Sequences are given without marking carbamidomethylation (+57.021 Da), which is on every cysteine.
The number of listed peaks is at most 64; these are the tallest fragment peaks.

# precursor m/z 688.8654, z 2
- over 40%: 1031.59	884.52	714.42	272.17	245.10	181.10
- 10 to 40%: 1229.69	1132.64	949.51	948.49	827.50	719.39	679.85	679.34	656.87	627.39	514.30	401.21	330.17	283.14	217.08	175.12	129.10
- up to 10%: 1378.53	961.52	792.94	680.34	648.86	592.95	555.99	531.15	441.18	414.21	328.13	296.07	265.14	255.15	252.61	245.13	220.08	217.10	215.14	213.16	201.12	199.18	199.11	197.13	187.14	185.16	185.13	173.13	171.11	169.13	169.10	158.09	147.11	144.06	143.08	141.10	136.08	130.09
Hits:
1. M[Oxidation]PTFGLSLLEPR [0.85]
2. MP[Oxidation]TFGLSLLEPR [0.10]
Mods: oxidation on M1; Mass error: -0.5 ppm; Cleavages seen: 11 of 11; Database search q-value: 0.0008; Observed mass: 1375.716 Da
Fragment matches (first sequence):
- y1-NH3, 158.09
- int(GL), 171.11
- int(LS-CO), 173.13
- y1, 175.12
- b2-CH4SO, 181.10
- int(PT), 199.11
- int(LS), 201.12
- a2, 217.10
- b2, 245.10
- y2-NH3, 255.15
- y2, 272.17
- b3-H2O, 328.13
- y3, 401.21
- y4, 514.30
- y5, 627.39
- p-CH4SO²⁺, 656.87
- y6, 714.42
- y7, 827.50
- y8, 884.52
- y9, 1031.59
- y10, 1132.64
- y11, 1229.69

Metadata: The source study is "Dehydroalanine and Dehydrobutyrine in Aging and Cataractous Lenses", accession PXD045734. The sample was obtained from Homo sapiens. Sample conditions: material: lens fiber cells; extract: urea-insoluble fraction. Proteins were proteolysed with trypsin. Fragment spectra were generated by HCD and measured on Q Exactive.